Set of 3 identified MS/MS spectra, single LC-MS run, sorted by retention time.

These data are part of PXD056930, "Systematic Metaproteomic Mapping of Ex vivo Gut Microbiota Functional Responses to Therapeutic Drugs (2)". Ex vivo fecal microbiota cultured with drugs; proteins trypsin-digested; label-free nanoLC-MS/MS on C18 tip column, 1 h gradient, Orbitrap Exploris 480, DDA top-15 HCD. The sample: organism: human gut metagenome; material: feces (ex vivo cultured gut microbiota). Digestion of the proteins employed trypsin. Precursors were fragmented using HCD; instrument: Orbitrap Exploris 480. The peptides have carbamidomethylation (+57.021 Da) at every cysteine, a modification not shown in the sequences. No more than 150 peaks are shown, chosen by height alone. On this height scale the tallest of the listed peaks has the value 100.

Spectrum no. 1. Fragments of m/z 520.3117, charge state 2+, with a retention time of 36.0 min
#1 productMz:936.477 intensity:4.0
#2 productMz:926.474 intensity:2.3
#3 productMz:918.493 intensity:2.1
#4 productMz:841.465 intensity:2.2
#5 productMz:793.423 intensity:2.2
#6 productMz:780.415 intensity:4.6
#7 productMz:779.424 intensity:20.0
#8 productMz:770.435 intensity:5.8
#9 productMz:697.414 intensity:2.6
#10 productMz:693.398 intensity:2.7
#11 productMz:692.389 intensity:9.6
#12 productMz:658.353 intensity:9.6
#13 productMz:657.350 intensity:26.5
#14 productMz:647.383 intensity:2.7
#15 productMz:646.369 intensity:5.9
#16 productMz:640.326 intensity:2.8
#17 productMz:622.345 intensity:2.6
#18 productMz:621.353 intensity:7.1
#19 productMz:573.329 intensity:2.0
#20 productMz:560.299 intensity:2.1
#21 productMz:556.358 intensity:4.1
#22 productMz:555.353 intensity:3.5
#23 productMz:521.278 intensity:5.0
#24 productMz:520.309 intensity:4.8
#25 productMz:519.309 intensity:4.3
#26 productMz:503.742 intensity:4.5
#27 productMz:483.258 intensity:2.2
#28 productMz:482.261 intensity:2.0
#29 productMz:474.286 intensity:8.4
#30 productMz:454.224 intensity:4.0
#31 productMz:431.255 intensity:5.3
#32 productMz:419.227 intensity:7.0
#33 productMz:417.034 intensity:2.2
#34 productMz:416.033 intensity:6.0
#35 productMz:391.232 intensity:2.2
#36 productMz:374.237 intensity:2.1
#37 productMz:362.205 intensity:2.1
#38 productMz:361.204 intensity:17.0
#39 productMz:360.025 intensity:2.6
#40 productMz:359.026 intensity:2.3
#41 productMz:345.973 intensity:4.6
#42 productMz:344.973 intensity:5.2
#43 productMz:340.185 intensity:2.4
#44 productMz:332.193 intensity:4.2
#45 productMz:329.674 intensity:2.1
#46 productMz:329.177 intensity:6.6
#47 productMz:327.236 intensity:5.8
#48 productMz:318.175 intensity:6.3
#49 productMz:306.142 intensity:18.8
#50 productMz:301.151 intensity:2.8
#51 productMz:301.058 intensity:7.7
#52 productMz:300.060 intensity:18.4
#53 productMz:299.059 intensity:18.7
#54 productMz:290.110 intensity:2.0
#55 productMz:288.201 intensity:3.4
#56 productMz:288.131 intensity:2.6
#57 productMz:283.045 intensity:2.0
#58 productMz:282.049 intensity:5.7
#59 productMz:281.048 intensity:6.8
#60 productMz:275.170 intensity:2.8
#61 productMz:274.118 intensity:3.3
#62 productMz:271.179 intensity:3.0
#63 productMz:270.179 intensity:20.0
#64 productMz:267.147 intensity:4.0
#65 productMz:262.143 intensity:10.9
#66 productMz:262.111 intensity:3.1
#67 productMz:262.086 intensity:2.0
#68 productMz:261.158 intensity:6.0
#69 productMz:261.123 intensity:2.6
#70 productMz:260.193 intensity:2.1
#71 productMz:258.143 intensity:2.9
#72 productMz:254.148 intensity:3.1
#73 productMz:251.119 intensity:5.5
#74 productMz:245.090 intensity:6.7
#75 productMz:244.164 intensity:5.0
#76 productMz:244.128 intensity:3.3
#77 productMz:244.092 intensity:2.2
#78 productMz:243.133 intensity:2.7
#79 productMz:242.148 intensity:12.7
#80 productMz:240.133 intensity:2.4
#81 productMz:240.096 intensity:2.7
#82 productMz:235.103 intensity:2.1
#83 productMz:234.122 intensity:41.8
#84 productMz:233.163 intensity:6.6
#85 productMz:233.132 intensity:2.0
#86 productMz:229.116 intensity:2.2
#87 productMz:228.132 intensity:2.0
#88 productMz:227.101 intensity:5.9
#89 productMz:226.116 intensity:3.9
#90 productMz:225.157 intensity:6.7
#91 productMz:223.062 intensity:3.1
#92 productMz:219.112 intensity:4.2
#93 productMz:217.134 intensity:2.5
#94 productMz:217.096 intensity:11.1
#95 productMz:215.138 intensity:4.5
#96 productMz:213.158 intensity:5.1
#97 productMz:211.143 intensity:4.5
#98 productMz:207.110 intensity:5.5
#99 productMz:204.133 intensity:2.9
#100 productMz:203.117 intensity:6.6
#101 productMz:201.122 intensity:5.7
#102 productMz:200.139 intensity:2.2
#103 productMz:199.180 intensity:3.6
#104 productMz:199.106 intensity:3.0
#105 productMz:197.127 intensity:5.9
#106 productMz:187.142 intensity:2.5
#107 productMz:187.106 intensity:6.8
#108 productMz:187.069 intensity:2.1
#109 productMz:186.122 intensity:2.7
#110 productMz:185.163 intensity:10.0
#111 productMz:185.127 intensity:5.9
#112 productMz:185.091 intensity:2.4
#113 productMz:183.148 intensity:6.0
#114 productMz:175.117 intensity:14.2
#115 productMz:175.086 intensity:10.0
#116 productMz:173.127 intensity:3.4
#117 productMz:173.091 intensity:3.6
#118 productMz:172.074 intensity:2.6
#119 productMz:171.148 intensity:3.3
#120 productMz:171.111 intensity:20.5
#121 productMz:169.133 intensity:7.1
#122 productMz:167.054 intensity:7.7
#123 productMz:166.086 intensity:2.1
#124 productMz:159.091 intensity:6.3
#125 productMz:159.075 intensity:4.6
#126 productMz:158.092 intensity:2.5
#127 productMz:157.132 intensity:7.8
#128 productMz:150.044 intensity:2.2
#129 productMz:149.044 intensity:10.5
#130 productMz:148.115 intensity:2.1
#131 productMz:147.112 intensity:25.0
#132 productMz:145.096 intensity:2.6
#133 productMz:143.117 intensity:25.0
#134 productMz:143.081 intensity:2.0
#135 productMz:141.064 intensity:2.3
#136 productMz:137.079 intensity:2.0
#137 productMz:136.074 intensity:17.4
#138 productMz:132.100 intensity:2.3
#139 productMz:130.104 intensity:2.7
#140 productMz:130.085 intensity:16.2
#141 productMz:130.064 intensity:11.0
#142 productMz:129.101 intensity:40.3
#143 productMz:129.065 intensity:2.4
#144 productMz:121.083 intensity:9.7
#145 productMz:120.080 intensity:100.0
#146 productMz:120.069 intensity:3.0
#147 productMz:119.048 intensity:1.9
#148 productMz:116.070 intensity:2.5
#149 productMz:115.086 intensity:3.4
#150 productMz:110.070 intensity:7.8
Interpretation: GLVIPELNGK (confident, 99%)
Explained peaks: y1-H2O (129.10) | y1-NH3 (130.09) | y1-H2O iso1 (130.10) | a2 (143.12) | y1 (147.11) | y1 iso1 (148.12) | b2 (171.11) | y2-H2O (186.12) | y2-NH3 (187.11) | y2 (204.13) | b3 (270.18) | y3-NH3 (301.15) | y3 (318.18) | y6^2+ (329.18) | y4 (431.26) | precursor^2+ (520.31) | y5 (560.30) | y6-NH3 (640.33) | y6 (657.35) | y6 iso1 (658.35) | y7 (770.44)

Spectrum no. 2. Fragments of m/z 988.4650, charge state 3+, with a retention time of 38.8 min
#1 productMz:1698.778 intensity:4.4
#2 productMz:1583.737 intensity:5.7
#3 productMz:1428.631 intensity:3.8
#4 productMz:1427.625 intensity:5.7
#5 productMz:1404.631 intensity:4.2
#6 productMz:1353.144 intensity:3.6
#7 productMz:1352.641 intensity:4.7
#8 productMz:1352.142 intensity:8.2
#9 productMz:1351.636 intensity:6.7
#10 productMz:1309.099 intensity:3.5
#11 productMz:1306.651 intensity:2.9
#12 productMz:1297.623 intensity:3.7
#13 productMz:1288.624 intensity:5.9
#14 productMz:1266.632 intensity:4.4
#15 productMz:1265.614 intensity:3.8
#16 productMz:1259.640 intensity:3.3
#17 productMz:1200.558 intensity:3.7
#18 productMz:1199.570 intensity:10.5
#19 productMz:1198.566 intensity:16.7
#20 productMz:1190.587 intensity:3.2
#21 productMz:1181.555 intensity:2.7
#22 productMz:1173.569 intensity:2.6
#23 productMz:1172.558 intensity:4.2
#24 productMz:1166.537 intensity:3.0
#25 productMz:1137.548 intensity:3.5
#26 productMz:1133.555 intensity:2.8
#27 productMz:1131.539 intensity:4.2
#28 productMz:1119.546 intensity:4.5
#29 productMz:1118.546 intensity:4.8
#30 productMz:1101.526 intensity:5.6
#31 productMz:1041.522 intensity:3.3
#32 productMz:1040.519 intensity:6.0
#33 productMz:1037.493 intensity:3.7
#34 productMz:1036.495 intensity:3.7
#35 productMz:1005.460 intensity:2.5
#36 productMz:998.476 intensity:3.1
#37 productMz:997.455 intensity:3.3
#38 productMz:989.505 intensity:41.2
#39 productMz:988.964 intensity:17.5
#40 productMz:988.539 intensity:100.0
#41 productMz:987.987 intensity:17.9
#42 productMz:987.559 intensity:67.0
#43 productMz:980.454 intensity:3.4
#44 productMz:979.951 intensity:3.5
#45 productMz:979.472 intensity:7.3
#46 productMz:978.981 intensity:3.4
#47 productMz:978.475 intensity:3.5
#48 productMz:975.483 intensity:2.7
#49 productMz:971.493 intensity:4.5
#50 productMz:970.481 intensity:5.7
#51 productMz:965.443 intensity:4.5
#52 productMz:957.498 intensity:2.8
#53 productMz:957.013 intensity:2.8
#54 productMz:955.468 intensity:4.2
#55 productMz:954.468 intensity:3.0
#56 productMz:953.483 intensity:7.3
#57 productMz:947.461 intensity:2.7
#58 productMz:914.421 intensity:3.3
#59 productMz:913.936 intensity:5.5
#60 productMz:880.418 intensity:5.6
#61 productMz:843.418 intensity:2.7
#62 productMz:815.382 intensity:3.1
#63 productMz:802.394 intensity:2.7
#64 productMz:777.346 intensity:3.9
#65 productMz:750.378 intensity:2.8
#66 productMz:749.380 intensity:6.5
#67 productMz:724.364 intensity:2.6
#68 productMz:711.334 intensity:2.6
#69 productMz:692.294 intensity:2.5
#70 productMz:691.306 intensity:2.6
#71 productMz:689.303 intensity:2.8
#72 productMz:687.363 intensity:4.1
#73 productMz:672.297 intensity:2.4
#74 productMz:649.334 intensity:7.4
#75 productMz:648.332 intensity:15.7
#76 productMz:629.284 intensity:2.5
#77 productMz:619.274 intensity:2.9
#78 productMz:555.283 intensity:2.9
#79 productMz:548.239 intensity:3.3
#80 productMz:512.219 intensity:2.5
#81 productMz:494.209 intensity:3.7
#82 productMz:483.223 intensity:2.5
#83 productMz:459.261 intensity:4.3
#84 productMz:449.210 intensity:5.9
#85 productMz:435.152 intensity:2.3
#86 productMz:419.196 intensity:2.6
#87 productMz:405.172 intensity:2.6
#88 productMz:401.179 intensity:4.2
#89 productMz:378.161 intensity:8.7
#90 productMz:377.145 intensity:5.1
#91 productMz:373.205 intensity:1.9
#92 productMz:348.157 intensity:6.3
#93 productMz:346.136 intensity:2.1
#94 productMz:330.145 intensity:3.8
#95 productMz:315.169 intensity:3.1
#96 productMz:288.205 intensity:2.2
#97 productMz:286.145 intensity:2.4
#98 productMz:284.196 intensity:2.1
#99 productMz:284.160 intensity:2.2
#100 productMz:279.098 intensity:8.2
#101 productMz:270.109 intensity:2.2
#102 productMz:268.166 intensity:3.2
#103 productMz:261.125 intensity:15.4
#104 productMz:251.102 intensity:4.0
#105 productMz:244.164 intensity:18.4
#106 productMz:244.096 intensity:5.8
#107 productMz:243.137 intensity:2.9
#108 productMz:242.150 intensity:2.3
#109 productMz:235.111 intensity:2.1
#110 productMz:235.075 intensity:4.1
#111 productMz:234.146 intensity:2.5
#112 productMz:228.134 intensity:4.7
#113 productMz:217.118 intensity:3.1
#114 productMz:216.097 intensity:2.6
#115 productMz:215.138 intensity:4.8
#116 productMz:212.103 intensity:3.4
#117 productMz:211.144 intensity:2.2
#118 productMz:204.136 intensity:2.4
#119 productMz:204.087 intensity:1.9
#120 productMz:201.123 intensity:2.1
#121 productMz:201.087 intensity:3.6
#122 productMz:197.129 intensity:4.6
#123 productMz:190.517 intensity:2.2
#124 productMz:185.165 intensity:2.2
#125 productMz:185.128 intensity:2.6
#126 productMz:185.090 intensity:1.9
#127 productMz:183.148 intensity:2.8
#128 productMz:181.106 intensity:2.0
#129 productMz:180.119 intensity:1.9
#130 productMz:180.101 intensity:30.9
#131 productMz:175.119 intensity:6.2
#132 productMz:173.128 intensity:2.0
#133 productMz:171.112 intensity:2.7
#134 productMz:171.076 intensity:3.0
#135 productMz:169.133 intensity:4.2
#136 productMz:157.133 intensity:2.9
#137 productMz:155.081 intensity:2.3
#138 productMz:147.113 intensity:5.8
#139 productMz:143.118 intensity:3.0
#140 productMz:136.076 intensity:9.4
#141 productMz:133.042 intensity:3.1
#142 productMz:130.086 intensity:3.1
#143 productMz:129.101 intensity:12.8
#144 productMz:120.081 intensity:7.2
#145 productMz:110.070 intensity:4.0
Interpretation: IM(ox)SAEAAAEFVKDGDNVGTSGFTPSGYPK isolated at M+1 (confident, 99%)
Explained peaks: imm(F) (120.08) | y1-H2O (129.10) | y1-NH3 (130.09) | imm(Y) (136.08) | y1 (147.11) | b2-CH4SO (197.13) | y2 (244.16) | b2 (261.13) | b3-CH4SO (284.16) | b3-H2O (330.15) | b3 (348.16) | b4-H2O (401.18) | b4 (419.20) | M(ox)SAE internal (435.15) | b5 (548.24) | b6 (619.27) | y6 (648.33) | y6 iso1 (649.33) | b7-H2O (672.30) | y7 (749.38) | y7 iso1 (750.38) | y18^2+ (913.94) | y9 (953.48) | y19-H2O^2+ (954.47) | b20^2+ (1005.46) | y10 (1040.52) | y10 iso1 (1041.52) | y21^2+ (1101.53) | y23^2+ (1172.56) | y12-NH3 (1181.56) | y12 (1198.57) | y12 iso1 (1199.57) | y13 (1297.62) | y27^2+ (1351.64) | y27^2+ iso1 (1352.14) | y27^2+ iso2 (1352.64) | y27^2+ iso3 (1353.14) | y16 (1583.74) | y17 (1698.78)

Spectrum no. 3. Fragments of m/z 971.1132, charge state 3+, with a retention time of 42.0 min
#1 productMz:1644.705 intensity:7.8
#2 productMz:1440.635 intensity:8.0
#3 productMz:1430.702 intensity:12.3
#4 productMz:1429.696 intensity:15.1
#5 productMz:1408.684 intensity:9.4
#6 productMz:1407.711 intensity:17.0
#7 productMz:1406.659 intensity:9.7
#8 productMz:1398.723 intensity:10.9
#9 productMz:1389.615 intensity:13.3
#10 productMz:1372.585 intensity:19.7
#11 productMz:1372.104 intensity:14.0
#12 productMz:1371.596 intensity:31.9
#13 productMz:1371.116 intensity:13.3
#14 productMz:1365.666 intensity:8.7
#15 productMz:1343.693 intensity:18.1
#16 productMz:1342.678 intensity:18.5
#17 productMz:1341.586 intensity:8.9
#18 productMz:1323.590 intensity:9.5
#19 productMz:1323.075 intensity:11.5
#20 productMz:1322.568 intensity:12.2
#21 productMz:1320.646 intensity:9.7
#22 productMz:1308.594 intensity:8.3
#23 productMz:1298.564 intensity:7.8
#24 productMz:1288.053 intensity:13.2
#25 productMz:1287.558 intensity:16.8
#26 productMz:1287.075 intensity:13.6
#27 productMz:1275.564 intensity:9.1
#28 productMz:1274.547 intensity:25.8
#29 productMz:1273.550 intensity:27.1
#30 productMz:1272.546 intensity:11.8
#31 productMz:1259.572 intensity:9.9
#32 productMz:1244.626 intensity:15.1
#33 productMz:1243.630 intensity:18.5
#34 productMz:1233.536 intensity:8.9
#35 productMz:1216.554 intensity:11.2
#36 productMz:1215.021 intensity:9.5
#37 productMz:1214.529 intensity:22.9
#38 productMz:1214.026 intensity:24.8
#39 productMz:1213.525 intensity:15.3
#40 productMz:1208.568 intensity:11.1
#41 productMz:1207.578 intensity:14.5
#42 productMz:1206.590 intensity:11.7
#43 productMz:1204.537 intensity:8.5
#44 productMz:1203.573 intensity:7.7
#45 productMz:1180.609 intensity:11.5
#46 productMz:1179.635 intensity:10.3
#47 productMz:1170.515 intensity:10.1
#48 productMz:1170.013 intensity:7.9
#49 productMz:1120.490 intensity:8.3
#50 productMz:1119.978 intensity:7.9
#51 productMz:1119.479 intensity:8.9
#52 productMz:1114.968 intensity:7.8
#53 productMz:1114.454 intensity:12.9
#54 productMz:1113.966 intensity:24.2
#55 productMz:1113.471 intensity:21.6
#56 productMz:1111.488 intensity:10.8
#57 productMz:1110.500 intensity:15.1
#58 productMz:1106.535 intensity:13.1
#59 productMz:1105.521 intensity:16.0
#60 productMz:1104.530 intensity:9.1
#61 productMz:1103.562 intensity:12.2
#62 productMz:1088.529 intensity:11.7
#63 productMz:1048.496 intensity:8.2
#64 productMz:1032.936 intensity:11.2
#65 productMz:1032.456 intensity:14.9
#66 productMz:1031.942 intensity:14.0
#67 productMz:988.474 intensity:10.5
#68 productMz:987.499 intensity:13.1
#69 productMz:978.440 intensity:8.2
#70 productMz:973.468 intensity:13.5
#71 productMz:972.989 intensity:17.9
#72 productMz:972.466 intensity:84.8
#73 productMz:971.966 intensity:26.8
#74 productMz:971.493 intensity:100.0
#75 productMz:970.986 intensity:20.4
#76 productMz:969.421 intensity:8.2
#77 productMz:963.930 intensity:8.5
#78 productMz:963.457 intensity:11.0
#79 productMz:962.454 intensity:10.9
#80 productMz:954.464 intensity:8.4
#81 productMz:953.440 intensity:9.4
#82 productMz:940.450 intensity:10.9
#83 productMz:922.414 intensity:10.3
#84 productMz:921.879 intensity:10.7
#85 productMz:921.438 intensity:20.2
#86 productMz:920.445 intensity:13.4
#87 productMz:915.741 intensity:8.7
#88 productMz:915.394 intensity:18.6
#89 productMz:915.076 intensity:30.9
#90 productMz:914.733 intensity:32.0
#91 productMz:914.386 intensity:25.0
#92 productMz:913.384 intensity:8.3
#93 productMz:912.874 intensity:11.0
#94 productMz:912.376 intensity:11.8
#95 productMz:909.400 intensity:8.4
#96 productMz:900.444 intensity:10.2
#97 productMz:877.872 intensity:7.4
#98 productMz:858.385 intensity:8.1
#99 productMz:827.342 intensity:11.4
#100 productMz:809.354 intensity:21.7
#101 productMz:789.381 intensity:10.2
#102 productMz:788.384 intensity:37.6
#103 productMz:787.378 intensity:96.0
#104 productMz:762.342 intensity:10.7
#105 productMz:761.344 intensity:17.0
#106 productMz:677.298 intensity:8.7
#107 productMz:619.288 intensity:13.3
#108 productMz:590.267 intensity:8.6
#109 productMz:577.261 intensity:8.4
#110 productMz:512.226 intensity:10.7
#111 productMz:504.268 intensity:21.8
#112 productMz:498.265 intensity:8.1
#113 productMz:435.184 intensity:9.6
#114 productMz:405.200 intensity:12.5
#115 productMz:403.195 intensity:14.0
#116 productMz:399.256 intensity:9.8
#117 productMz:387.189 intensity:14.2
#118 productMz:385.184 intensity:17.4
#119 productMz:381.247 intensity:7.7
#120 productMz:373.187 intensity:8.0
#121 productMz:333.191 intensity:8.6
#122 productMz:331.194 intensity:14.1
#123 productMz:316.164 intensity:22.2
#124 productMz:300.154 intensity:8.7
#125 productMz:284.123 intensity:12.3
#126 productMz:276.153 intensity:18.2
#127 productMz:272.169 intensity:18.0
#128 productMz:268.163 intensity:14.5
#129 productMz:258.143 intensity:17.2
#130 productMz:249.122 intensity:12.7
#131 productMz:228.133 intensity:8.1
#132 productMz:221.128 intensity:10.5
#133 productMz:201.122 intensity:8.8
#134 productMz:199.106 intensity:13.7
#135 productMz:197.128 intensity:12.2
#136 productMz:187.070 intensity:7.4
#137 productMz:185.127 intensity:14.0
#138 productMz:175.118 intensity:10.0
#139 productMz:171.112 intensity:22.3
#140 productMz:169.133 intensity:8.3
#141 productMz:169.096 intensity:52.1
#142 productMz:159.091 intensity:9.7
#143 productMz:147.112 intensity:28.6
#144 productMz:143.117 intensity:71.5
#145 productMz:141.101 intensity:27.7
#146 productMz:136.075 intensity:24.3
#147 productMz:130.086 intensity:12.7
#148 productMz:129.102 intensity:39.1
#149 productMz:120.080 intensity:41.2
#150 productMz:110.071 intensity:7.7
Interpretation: GIPAFSIYGHDVQDADDTSIPADVEEK and a sodium ion in place of a proton (+21.982 Da), position not fixed by the fragments (probable, 90%)
Explained peaks: imm(H) (110.07) | imm(F) (120.08) | y1-H2O (129.10) | y1-NH3 (130.09) | imm(Y) (136.08) | a2 (143.12) | y1 (147.11) | b2 (171.11) | y2-H2O (258.14) | b3 (268.16) | y2 (276.15) | PAD internal (284.12) | PAF internal (316.16) | y7-H2O^2+ (385.18) | y3-H2O (387.19) | PAFS internal (403.20) | y3 (405.20) | y4 (504.27) | y5 (619.29) | y7 (787.38) | y7 iso1 (788.38) | y7 iso2 (789.38) | y8 (900.44) | b17^2+ (912.38) | b17^2+ iso1 (912.87) | b17^2+ iso2 (913.38) | y9 (987.50) | y19^2+ (1031.94) | y10 (1088.53) | b21^2+ (1111.49) | y20^2+ (1113.47) | y20^2+ iso1 (1113.97) | y11 (1203.57) | b23^2+ (1204.54) | y22^2+ (1213.53) | y22^2+ iso1 (1214.03) | y22^2+ iso2 (1214.53) | y22^2+ iso3 (1215.02) | y23^2+ (1287.08) | y24^2+ (1322.57) | y24^2+ iso1 (1323.08) | y25^2+ (1371.12) | y13-H2O (1371.60) | y13 (1389.62)